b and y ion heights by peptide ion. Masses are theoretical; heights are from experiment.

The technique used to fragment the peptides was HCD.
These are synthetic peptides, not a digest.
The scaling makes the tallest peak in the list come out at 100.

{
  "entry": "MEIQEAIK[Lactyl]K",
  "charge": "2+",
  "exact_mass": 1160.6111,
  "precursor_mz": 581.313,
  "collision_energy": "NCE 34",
  "productMz": [147.113, 261.090, 347.229, 374.174, 451.271, 460.313, 531.350, 660.393, 788.451, 901.535, 1030.578],
  "relInt": [29, 100, 65, 10, 2, 20, 26, 51, 39, 45, 17],
  "assignment": ["y1", "b2", "y2", "b3", "y7++", "y3", "y4", "y5", "y6", "y7", "y8"]
}

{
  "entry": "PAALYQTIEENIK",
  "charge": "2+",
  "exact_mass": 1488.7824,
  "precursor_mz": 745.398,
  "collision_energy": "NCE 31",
  "productMz": [147.113, 169.097, 240.134, 260.197, 353.218, 374.240, 503.282, 516.282, 632.325, 644.340, 745.409, 846.457, 974.515, 1137.579, 1250.663, 1321.700, 1343.684],
  "relInt": [17, 29, 43, 8, 20, 7, 9, 8, 16, 5, 100, 24, 27, 43, 12, 14, 2],
  "assignment": ["y1", "b2", "b3", "y2", "b4", "y3", "y4", "b5", "y5", "b6", "y6", "y7", "y8", "y9", "y10", "y11", "b12"]
}

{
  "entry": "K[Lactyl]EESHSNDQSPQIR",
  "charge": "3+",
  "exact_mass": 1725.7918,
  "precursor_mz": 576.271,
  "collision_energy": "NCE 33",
  "productMz": [175.119, 257.161, 273.624, 288.203, 330.166, 342.153, 385.669, 416.262, 442.691, 459.209, 500.204, 513.314, 546.241, 564.234, 591.286, 600.346, 607.750, 634.803, 683.299, 699.324, 728.405, 763.845, 770.332, 843.432, 884.374, 957.475, 999.401, 1044.507, 1127.460, 1214.492],
  "relInt": [30, 29, 2, 7, 20, 7, 5, 10, 9, 6, 36, 100, 7, 8, 12, 59, 4, 10, 7, 14, 29, 14, 4, 22, 3, 20, 17, 24, 3, 4],
  "assignment": ["y1", "y4++", "b4++", "y2", "b2", "b5++", "b6++", "y3", "b7++", "b3", "b8++", "y4", "b4", "b9++", "y10++", "y5", "b10++", "y11++", "b5", "y12++", "y6", "y13++", "b6", "y7", "b7", "y8", "b8", "y9", "b9", "b10"]
}

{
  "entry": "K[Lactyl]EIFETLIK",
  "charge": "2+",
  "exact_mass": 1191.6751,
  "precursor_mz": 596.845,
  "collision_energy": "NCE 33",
  "productMz": [147.113, 260.197, 373.281, 443.250, 474.329, 590.318, 603.371, 719.361, 820.409],
  "relInt": [75, 100, 35, 16, 52, 12, 53, 6, 13],
  "assignment": ["y1", "y2", "y3", "b3", "y4", "b4", "y5", "b5", "b6"]
}

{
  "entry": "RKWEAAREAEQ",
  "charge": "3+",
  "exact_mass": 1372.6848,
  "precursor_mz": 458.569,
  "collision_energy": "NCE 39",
  "productMz": [147.076, 236.145, 285.203, 300.666, 336.185, 449.754, 471.283, 514.275, 549.794, 600.325, 614.315, 632.300, 671.362, 703.337, 742.399, 774.374, 903.417, 1027.543],
  "relInt": [29, 6, 11, 4, 3, 22, 7, 33, 23, 100, 45, 2, 4, 6, 4, 7, 2, 1],
  "assignment": ["y1", "b3++", "b2", "b4++", "b5++", "b7++", "b3", "b8++", "b9++", "b4", "b10++", "y5", "b5", "y6", "b6", "y7", "y8", "b8"]
}

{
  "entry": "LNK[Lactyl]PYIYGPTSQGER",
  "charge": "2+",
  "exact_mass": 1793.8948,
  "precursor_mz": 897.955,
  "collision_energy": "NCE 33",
  "productMz": [175.119, 228.134, 361.183, 428.250, 576.274, 684.333, 688.366, 774.374, 784.391, 801.451, 831.396, 964.514, 994.459, 1107.543, 1270.606, 1367.659],
  "relInt": [10, 9, 4, 46, 3, 2, 2, 14, 4, 3, 48, 6, 64, 19, 14, 100],
  "assignment": ["y1", "b2", "y3", "b3", "y5", "y12++", "b5", "y7", "y13++", "b6", "y8", "b7", "y9", "y10", "y11", "y12"]
}

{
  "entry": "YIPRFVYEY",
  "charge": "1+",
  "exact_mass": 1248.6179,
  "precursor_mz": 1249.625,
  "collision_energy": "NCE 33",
  "productMz": [277.155, 311.124, 474.187, 530.309, 677.377, 720.324, 776.445, 876.425, 939.509, 973.478, 1068.551, 1086.562],
  "relInt": [4, 2, 2, 19, 6, 1, 5, 2, 7, 32, 33, 100],
  "assignment": ["b2", "y2", "y3", "b4", "b5", "y5", "b6", "y6", "b7", "y7", "b8", "y8"]
}

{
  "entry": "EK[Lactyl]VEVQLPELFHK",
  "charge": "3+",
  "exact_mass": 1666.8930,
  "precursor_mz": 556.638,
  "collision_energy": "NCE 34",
  "productMz": [147.113, 279.642, 284.172, 329.176, 330.166, 385.713, 429.234, 431.240, 544.324, 555.819, 558.277, 657.345, 673.367, 770.420, 785.404, 883.504, 898.488, 995.541, 1011.562, 1110.631],
  "relInt": [5, 1, 24, 3, 19, 27, 19, 9, 14, 1, 31, 24, 12, 100, 7, 13, 1, 3, 2, 2],
  "assignment": ["y1", "b4++", "y2", "b5++", "b2", "y6++", "b3", "y3", "y4", "y9++", "b4", "b5", "y5", "y6", "b6", "y7", "b7", "b8", "y8", "y9"]
}

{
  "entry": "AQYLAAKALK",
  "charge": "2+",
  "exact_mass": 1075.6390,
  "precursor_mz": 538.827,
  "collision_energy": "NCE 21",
  "productMz": [147.113, 200.103, 260.197, 331.234, 363.166, 439.279, 459.329, 476.250, 503.308, 530.366, 547.287, 601.403, 618.325, 714.487, 817.457, 877.551, 930.541],
  "relInt": [12, 74, 3, 6, 29, 25, 4, 7, 11, 6, 5, 34, 4, 39, 5, 100, 14],
  "assignment": ["y1", "b2", "y2", "y3", "b3", "y8++", "y4", "b4", "y9++", "y5", "b5", "y6", "b6", "y7", "b8", "y8", "b9"]
}

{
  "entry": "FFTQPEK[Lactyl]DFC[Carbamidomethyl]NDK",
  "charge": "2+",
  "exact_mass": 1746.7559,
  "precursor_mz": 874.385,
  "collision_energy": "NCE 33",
  "productMz": [147.113, 262.140, 295.144, 376.183, 396.192],
  "relInt": [33, 15, 100, 30, 25],
  "assignment": ["y1", "y2", "b2", "y3", "b3"]
}

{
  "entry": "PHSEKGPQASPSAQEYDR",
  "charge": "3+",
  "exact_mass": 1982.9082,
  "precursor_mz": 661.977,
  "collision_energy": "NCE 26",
  "productMz": [175.119, 235.119, 290.146, 322.151, 367.185, 431.214, 451.194, 453.209, 466.733, 483.220, 510.249, 526.736, 558.775, 579.289, 582.252, 602.291, 636.310, 637.810, 674.810, 701.839, 703.321, 710.310, 766.360, 767.368, 781.348, 831.890, 847.892, 861.421, 868.380, 875.406, 905.406, 932.458, 943.935, 965.432, 1019.490, 1052.464, 1123.501, 1348.613, 1405.634],
  "relInt": [10, 58, 2, 2, 1, 3, 3, 9, 8, 48, 37, 10, 3, 3, 5, 2, 2, 4, 4, 3, 4, 8, 3, 9, 11, 5, 1, 3, 14, 100, 5, 6, 16, 85, 16, 24, 14, 1, 4],
  "assignment": ["y1", "b2", "y2", "b3", "b7++", "b8++", "b4", "y3", "b9++", "y8++", "b10++", "y9++", "b11++", "b5", "y4", "b12++", "b6", "b13++", "y12++", "b14++", "y13++", "y5", "b15++", "y14++", "y6", "y15++", "b16++", "b8", "y7", "y16++", "b17++", "b9", "y17++", "y8", "b10", "y9", "y10", "y12", "y13"]
}

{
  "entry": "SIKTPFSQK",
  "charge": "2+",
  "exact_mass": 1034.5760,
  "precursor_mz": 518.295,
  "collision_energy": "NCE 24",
  "productMz": [147.113, 201.123, 329.218, 362.203, 418.237, 430.266, 474.779, 606.325, 707.372, 835.467, 889.478],
  "relInt": [11, 20, 8, 4, 100, 22, 7, 51, 70, 66, 8],
  "assignment": ["y1", "b2", "b3", "y3", "y7++", "b4", "y8++", "y5", "y6", "y7", "b8"]
}

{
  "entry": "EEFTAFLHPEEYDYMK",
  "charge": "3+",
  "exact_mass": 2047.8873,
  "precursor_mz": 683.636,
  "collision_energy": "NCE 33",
  "productMz": [147.113, 259.092, 278.153, 360.157, 406.161, 441.217, 489.200, 507.209, 537.726, 556.244, 606.255, 662.798, 719.307, 736.332, 771.850, 822.374, 848.349, 895.908, 977.392, 1072.510, 1074.445, 1211.504, 1324.588, 1471.656, 1542.693, 1643.741],
  "relInt": [23, 21, 14, 6, 1, 17, 9, 1, 8, 8, 19, 4, 7, 11, 15, 12, 7, 6, 7, 1, 100, 16, 4, 2, 1, 1],
  "assignment": ["y1", "b2", "y2", "y5++", "b3", "y3", "y7++", "b4", "y8++", "y4", "y9++", "y10++", "y5", "y11++", "y12++", "y13++", "y6", "y14++", "y7", "b9", "y8", "y9", "y10", "y11", "y12", "y13"]
}

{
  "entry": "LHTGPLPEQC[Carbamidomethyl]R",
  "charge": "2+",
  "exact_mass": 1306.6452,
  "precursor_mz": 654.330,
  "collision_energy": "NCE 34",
  "productMz": [175.119, 251.150, 352.198, 409.219, 463.208, 592.251, 597.788, 619.356, 689.304, 802.388, 899.440, 956.462, 1057.510],
  "relInt": [10, 88, 14, 3, 5, 2, 14, 2, 24, 2, 27, 67, 100],
  "assignment": ["y1", "b2", "b3", "b4", "y3", "y4", "y10++", "b6", "y5", "y6", "y7", "y8", "y9"]
}